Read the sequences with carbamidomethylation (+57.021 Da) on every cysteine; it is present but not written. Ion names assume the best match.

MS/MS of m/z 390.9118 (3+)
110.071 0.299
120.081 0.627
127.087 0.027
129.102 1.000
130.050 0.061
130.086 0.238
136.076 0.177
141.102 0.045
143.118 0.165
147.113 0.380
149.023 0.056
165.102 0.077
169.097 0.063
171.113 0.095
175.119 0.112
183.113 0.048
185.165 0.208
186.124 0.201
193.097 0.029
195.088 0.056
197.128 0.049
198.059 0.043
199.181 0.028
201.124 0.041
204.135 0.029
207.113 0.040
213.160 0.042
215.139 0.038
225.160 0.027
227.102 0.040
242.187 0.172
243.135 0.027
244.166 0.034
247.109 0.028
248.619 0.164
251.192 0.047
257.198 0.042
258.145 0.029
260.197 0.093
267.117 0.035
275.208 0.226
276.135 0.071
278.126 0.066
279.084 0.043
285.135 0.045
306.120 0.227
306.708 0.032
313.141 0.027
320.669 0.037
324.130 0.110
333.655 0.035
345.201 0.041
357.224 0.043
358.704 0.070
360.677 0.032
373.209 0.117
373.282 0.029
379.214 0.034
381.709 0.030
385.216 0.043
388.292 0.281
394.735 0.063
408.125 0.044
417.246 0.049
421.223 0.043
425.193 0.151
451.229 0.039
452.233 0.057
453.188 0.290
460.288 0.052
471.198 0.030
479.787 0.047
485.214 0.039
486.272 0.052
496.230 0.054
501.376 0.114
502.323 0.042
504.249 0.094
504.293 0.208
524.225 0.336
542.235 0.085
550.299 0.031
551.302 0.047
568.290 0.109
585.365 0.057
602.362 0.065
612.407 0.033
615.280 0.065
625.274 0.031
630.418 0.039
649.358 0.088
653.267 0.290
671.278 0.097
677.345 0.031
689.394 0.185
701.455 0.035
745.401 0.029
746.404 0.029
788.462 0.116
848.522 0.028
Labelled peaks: 129.102 y1-H2O; 130.086 y1-NH3; 147.113 y1; 185.165 a2; 186.124 y2-H2O; 204.135 y2; 213.160 b2; 242.187 a3; 345.201 y8(2+); 394.735 y9(2+); 417.246 y5; 479.787 y11(2+); 504.293 b12-NH3(2+); 602.362 y7; 689.394 y8; 788.462 y9
Peptide: VIGIVSGKGGVGK (0.99)
Formula: C52H95N15O15
Matched intensity: 31%
Bond coverage: 7 of 12
Protein match: Iron-sulfur cluster carrier protein (GQ588_01685, A0A857DFI4)
Organism: Dehalobacter restrictus
Precursor neutral mass: 1169.714 Da
Residues the ladder does not order: V1-I2, G3-I4, G7-K8, G9-V11
Probable second peptide in the scan: EGHFAEILKK (3+), giving 275.208 y2; 324.130 b3; 388.292 y3; 471.198 b4; 501.376 y4; 542.235 b5; 630.418 y5; 671.278 b6; 701.455 y6; 848.522 y7

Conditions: Peptides were produced with trypsin as the protease. MS/MS on Orbitrap Exploris 480, fragmentation by HCD.